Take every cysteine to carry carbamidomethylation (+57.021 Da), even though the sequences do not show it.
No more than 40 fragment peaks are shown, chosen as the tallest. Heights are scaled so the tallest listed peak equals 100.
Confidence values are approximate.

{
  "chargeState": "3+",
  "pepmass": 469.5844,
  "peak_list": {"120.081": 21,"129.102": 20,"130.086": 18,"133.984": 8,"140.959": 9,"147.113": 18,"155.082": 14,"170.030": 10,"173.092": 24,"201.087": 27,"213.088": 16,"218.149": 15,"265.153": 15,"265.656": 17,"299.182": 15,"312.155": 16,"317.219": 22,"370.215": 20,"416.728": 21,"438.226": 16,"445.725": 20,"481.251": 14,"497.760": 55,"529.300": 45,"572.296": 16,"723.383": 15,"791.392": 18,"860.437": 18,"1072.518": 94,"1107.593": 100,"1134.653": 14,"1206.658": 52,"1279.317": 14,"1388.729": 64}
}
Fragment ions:
y1 +K 147.11
y2 +A 218.15
y3 +V 317.22
y5 +PD 529.30
y5++ 265.15
y9++ 497.76
y10 +L 1107.59
y11 +V 1206.66
b2 +EA 201.09
y1-H2O 129.10
y1-NH3 130.09
b7-H2O 723.38
b8-H2O 860.44
b10-H2O 1072.52
a2 173.09
PD internal 213.09
PDV internal 312.16
Top candidate: EAVLGRDHPDVAK
Posterior probability: 0.99
Mods: none
Molecular formula: C60H99N19O20
Calculated mass: 1405.7314 Da
Share of listed intensity explained: 65%
Bond coverage: 7 of 12
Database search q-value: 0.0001
Measured neutral mass: 1405.731 Da

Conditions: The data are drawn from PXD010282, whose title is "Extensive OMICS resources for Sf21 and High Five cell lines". Species in the dataset: Spodoptera frugiperda and Trichoplusia ni. The protease here was trypsin. Fragment peaks have been charge-reduced to 1+ wherever their charge could be determined.